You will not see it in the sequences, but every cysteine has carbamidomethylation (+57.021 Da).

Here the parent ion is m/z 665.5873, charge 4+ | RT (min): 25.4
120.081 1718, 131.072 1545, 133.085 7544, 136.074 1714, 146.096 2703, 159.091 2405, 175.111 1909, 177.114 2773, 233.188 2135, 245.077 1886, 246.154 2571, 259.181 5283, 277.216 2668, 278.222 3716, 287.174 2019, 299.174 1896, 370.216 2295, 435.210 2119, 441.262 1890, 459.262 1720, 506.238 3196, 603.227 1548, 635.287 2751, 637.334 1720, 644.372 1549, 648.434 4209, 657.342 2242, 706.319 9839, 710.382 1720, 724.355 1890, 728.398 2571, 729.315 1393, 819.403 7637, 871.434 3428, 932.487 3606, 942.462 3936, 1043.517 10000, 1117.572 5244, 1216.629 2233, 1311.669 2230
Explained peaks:
int(DE) 245.077
int(AQV) 299.174
y3 435.210
y4 506.238
y5 635.287
y6 706.319
b8-H2O 710.382
b8 728.398
y7 819.403
y8 932.487
y9-NH3 1043.517
y10 1117.572
y11 1216.629
Shortlist:
- SSIAQVAAISAADEEVGQLIAEAMER, probability 0.90
Mods: none
Formula: C111H187N31O42S
Monoisotopic mass: 2658.3171 Da
Matched intensity: 44%
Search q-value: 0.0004
Source protein: Chaperonin GroEL (groEL, Q6HPC7)
Species: Bacillus thuringiensis
Residues whose order the peaks leave open: S1-A8, I9-E15, G17-Q18, M24-R26

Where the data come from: Derived from Bacillus thuringiensis. enzyme=trypsin. Instrument for these spectra: TripleTOF 6600.